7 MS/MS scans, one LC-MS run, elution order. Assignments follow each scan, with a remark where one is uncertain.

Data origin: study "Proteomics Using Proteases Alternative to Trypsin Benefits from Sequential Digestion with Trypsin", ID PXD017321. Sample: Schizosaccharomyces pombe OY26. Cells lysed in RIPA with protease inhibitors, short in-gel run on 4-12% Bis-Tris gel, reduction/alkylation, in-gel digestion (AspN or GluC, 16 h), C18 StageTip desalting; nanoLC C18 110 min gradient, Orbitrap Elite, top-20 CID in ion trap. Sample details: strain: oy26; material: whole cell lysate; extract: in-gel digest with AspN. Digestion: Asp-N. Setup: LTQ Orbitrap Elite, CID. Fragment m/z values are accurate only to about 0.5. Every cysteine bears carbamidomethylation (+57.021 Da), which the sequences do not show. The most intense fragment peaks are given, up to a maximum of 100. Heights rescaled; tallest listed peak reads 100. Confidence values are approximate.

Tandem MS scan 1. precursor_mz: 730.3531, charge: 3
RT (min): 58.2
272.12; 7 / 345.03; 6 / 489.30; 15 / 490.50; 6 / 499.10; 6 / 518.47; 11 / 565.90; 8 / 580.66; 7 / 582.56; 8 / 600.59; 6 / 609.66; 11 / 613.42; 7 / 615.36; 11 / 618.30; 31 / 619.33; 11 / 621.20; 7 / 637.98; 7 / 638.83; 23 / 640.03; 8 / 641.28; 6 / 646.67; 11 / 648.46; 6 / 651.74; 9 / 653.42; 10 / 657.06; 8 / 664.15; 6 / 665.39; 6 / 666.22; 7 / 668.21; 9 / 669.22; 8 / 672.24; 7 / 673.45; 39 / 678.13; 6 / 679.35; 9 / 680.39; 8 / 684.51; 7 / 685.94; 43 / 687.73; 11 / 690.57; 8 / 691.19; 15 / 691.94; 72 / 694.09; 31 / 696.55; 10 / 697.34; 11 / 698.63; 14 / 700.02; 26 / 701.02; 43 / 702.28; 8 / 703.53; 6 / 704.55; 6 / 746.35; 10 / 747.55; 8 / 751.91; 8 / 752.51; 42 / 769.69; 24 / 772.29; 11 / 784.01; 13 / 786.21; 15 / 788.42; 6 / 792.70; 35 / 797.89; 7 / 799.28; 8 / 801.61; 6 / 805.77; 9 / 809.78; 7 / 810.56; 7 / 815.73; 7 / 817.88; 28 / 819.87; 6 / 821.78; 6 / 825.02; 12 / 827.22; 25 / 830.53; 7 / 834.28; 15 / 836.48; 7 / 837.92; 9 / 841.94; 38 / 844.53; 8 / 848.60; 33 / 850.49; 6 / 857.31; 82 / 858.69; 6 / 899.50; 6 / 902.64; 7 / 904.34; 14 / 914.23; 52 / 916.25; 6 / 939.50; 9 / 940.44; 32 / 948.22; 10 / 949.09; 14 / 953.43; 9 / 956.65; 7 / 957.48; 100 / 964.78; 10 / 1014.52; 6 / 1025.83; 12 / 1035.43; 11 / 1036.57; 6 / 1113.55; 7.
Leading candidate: DCSIEEYKKSMAKEVQSR selected as M+1 - 99%
Neutral mass: 2188.037 Da (M+1 peak)
Peaks accounted for: [(489.30, "y4"), (618.30, "y5"), (746.35, "y6"), (1035.43, "y9"), (518.47, "y9^2+"), (582.56, "y10^2+"), (646.67, "y11^2+"), (792.70, "y13^2+"), (857.31, "y14^2+"), (609.66, "y15^3+"), (957.48, "y16^2+"), (691.94, "y17^3+"), (786.21, "b13^2+"), (850.49, "b14^2+"), (619.33, "y5 isotope"), (1036.57, "y9 isotope")]

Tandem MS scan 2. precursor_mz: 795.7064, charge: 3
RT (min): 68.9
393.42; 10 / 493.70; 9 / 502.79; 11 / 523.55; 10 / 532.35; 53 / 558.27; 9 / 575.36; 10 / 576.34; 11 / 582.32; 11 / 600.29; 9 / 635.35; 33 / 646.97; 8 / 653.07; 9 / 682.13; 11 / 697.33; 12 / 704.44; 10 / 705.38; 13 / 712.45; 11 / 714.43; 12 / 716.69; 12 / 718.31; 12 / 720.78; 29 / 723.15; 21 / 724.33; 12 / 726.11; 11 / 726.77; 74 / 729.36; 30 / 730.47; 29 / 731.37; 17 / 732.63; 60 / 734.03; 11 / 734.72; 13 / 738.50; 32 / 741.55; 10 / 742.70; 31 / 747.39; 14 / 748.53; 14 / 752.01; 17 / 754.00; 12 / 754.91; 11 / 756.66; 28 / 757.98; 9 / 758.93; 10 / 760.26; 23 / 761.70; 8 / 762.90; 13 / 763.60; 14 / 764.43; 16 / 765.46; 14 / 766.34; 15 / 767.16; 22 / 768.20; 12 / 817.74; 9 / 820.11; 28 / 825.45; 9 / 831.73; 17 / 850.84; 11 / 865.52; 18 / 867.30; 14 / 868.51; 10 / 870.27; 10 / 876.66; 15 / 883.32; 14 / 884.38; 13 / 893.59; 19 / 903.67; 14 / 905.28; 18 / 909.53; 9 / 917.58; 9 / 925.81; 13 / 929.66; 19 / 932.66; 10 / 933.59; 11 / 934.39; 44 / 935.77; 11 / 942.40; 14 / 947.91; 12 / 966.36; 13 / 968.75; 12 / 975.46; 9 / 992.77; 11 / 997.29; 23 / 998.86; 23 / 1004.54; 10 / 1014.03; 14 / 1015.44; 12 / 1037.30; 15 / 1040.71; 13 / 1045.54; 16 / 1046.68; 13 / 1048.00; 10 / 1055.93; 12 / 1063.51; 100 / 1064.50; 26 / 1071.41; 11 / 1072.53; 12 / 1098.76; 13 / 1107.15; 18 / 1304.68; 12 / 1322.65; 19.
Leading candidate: TAPSATAFSSATTQPTTEGNASMR - 99%
Neutral mass: 2384.097 Da
Cleavage: one end was not made by the enzyme
Peaks accounted for: [(393.42, "y3"), (635.35, "y6"), (764.43, "y7"), (865.52, "y8"), (966.36, "y9"), (1063.51, "y10"), (532.35, "y10^2+"), (646.97, "y12^2+"), (697.33, "y13^2+"), (732.63, "y14^2+"), (820.11, "y16^2+"), (893.59, "y17^2+"), (1107.15, "y22^2+"), (600.29, "b7"), (1322.65, "b14"), (997.29, "b21^2+"), (1040.71, "b22^2+"), (582.32, "b7-H2O"), (729.36, "b8-H2O"), (747.39, "b8 or y7-NH3"), (1064.50, "y10 isotope")]

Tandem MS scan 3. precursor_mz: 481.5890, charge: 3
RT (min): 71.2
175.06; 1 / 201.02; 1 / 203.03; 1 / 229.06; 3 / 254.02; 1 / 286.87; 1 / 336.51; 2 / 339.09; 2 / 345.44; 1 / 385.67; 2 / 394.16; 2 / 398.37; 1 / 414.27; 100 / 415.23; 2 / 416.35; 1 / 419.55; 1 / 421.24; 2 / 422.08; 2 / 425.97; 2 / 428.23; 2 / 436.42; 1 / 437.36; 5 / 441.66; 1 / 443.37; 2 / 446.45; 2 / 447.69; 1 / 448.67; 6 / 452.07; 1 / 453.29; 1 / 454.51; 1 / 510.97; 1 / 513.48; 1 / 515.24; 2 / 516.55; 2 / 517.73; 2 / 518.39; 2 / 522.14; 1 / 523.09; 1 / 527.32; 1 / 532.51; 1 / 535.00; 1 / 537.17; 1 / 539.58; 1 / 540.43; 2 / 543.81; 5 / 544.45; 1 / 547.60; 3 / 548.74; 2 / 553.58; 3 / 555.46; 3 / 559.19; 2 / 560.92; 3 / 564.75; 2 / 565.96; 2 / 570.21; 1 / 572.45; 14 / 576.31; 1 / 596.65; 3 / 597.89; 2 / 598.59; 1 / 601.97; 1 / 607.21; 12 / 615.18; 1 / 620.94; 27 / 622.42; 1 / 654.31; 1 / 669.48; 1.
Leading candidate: DSPGMNAVVRAVAR - 99%
Neutral mass: 1441.745 Da
Cleavage: one end was not made by the enzyme
Peaks accounted for: [(385.67, "y7^2+"), (543.81, "y10^2+"), (620.94, "y12^2+"), (414.27, "y12^3+"), (229.06, "y2-NH3"), (339.09, "b4-H2O"), (572.45, "y5 or y11^2+")]

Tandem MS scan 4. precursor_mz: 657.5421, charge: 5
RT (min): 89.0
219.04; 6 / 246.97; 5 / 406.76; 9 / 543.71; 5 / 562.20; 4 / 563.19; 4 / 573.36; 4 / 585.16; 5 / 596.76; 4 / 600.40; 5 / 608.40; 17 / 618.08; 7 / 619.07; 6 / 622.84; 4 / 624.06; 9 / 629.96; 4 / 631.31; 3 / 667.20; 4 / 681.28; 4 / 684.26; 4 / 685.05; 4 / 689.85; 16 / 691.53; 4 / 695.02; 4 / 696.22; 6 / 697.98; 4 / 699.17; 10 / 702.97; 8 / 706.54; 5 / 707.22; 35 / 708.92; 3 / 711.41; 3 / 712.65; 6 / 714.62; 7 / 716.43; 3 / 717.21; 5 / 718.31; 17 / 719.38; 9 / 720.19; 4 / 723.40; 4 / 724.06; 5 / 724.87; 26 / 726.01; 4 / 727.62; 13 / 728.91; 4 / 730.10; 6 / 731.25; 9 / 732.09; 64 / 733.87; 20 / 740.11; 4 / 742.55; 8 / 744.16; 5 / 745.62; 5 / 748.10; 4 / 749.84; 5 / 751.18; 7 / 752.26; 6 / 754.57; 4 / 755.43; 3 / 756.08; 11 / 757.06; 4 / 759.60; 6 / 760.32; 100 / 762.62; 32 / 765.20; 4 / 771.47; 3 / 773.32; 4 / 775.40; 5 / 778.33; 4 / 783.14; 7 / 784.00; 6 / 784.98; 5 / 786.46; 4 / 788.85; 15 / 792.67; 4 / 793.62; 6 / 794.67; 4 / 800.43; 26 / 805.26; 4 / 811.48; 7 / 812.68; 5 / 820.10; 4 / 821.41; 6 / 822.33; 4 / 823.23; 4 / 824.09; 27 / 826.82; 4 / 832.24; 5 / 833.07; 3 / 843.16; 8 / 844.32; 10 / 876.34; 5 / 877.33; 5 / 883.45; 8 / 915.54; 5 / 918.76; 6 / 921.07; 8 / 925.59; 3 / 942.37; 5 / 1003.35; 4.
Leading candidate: DMLVAKVNFLSKHLHDNEEKLMQVNAKM selected as M+1 - 60%; or DMLVAKVNFLSKHLHDNEEKLMQVN[+0.9840]AKM - 10%; or KHWGQDGYLEWLKHIRYSYTLRRNY selected as M+1 - 5%
Neutral mass: 3282.674 Da (M+1 peak)
Peaks accounted for (best match): [(821.41, "y7"), (844.32, "y14^2+"), (756.08, "y19^3+"), (718.31, "y18^3+ or y12^2+"), (822.33, "y7 isotope")]

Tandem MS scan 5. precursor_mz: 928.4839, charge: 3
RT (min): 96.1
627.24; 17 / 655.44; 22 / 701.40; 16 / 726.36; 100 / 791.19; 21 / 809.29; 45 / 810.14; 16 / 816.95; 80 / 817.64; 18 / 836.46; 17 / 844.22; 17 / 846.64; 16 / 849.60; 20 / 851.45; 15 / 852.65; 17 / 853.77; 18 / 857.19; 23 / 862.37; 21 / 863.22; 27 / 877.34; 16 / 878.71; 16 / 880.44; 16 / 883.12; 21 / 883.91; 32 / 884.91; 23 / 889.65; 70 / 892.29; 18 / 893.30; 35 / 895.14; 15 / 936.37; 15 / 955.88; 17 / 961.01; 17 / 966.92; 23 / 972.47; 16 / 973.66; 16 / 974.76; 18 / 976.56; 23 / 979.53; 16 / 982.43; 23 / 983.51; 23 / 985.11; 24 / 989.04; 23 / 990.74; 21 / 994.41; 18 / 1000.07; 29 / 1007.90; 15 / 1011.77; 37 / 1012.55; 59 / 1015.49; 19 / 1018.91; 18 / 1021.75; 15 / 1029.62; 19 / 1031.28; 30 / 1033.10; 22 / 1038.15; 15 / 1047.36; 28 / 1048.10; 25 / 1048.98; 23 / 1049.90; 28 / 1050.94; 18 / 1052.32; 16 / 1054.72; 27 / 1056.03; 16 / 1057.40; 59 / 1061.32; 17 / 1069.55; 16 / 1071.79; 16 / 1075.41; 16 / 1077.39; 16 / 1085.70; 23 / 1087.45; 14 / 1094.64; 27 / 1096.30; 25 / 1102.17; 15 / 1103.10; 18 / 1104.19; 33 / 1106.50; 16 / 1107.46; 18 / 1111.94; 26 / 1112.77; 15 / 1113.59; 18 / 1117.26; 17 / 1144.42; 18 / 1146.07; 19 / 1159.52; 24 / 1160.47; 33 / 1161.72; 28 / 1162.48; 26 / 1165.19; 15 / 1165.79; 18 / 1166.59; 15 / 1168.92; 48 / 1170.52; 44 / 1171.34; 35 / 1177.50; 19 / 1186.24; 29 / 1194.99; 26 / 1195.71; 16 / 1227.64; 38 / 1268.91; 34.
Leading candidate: DTLIELEKKYQQKWQEEKAFEV selected as M+1 - 98%
Neutral mass: 2782.430 Da (M+1 peak)
Peaks accounted for: [(851.45, "y7"), (979.53, "y8"), (857.19, "y13^2+"), (985.11, "y15^2+"), (1170.52, "y18^2+"), (1227.64, "y19^2+"), (809.29, "b13^2+"), (1031.28, "b16^2+"), (1268.91, "b20^2+")]

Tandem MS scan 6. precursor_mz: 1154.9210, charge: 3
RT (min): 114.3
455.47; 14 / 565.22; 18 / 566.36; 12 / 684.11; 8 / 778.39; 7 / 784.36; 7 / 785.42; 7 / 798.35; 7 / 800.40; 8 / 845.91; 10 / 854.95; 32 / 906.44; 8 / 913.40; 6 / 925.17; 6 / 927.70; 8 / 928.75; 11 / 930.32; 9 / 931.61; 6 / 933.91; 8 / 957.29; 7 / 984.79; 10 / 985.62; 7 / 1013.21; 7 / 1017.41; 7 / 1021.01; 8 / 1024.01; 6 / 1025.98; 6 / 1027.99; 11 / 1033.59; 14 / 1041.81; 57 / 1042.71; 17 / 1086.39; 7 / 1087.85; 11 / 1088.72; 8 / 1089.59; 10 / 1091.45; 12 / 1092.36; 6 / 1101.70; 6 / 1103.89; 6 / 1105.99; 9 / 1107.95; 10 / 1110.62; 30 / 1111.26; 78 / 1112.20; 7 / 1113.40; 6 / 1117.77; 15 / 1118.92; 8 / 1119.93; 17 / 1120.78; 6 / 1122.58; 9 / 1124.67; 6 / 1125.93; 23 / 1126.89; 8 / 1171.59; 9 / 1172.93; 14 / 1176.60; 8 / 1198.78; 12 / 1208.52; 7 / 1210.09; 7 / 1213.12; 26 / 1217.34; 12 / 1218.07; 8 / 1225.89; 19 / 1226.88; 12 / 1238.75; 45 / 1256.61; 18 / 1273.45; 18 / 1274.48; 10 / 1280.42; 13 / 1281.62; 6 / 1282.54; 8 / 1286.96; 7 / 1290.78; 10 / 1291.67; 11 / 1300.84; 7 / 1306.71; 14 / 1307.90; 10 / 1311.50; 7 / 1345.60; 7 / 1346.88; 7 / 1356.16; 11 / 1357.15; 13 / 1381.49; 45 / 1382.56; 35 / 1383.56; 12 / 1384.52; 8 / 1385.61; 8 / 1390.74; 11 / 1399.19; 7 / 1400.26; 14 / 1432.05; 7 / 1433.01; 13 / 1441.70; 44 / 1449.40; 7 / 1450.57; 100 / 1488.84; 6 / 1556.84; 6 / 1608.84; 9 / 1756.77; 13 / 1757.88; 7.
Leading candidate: EAVKGMWKPSAAQPIIFNLPATVEMSTPNTYA - 90%
Neutral mass: 3461.741 Da
Cleavage: one end was not made by the enzyme
Peaks accounted for: [(565.22, "y5"), (1013.21, "y9"), (1381.49, "y13"), (1608.84, "y15"), (930.32, "b8"), (1256.61, "b12"), (854.95, "b16^2+"), (984.79, "b18^2+"), (1041.81, "b19^2+"), (1125.93, "b21^2+"), (1225.89, "b23^2+"), (1356.16, "b25^2+"), (1399.19, "b26^2+"), (913.40, "b8-NH3"), (1382.56, "y13 isotope")]

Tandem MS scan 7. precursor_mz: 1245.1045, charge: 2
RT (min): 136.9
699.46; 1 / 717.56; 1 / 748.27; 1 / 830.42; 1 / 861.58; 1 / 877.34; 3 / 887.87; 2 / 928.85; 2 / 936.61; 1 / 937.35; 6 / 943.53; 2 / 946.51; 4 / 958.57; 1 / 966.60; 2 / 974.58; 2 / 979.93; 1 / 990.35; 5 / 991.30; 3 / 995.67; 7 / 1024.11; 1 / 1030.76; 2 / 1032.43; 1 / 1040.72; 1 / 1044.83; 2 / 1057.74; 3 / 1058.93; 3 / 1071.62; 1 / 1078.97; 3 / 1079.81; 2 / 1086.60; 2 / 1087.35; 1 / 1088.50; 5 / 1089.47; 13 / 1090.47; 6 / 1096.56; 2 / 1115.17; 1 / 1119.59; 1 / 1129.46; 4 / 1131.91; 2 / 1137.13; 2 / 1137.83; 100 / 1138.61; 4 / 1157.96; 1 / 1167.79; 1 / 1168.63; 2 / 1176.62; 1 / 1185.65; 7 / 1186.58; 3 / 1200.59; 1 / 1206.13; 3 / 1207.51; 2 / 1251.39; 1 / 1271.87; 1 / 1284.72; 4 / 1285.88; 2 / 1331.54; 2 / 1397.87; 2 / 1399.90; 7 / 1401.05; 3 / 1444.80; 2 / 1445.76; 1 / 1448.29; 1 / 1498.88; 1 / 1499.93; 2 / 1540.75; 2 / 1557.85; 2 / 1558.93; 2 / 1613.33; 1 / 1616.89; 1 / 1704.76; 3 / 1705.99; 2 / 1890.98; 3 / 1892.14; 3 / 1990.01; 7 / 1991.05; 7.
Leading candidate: DIDCDEELVQNLLM[+15.9949]SVVGQVPV selected as M+1 - 90%
Neutral mass: 2488.194 Da (M+1 peak)
Peaks accounted for: [(1399.90, "y13"), (877.34, "b7"), (990.35, "b8"), (1089.47, "b9"), (1444.80, "b12"), (1704.76, "b14"), (1890.98, "b16"), (1990.01, "b17"), (991.30, "b8 isotope"), (1090.47, "b9 isotope"), (1401.05, "y13 isotope"), (1445.76, "b12 isotope"), (1892.14, "b16 isotope"), (1991.05, "b17 isotope")]